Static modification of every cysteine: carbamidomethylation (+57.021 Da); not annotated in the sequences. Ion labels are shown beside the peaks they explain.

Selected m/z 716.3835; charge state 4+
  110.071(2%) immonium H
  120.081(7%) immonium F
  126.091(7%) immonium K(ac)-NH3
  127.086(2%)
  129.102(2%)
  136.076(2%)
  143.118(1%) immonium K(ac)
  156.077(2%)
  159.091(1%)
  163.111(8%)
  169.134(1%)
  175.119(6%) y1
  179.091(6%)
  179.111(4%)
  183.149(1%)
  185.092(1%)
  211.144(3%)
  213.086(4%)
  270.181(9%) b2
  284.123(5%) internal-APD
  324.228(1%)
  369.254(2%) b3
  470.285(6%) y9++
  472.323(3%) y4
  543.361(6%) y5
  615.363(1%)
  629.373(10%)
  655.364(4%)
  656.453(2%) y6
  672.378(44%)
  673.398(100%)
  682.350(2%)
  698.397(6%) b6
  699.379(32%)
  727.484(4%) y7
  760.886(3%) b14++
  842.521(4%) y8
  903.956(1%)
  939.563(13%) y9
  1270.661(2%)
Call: VK(+42.01)VDTLEGNLHSGQFGGAAPDALAALIR (0.90)
Molecular formula: C126H204N36O40
Monoisotopic mass: 2861.5036 Da
Precursor error: +0.5 ppm
Explained intensity: 27%
Bond coverage: 11 of 27
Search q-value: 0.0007

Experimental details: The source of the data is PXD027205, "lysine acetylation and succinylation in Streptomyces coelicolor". Species of origin: Streptomyces coelicolor. The study maps lysine acetylation and succinylation in Streptomyces coelicolor and tests how deleting the sirtuin-type deacylases CobB1 and CobB2 changes them. Wild type was profiled for the acetylome, and wild type, ∆SccobB1 and ∆SccobB2 were quantified in three biological replicates after antibody enrichment of acetylated or succinylated peptides. Digest: trypsin. Instrument = Q Exactive HF-X; fragmentation = HCD.